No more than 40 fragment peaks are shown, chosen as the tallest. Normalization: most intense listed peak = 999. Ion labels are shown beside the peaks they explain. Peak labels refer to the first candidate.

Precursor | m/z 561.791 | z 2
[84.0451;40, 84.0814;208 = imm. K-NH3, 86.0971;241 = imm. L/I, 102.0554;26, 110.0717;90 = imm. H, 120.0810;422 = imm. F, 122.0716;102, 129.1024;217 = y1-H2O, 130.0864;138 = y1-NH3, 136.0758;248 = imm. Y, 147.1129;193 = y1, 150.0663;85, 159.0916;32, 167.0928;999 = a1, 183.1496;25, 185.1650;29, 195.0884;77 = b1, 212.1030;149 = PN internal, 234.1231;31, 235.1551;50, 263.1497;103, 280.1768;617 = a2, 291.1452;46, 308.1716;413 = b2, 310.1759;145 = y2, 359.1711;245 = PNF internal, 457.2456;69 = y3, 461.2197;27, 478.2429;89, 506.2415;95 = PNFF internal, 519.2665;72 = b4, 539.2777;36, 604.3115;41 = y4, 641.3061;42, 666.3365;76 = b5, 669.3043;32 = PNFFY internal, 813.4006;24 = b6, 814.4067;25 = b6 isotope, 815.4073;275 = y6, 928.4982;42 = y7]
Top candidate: [+57.0215]-HLPNFFYK - 55%; else H[+57.0215]LPNFFYK - 35%

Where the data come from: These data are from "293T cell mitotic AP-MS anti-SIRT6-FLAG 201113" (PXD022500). Sample: Homo sapiens. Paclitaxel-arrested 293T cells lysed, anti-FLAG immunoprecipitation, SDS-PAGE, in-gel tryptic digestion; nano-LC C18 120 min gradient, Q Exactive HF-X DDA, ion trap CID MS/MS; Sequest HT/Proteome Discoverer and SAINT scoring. Sample details: strain: HEK293T; material: cells; treatment: paclitaxel (mitotic arrest); time: mitosis; medium: DMEM with 10% fetal bovine serum; extract: anti-FLAG immunoprecipitation, in-gel digest. Digestion of the proteins employed trypsin. The peptide ions were fragmented by HCD.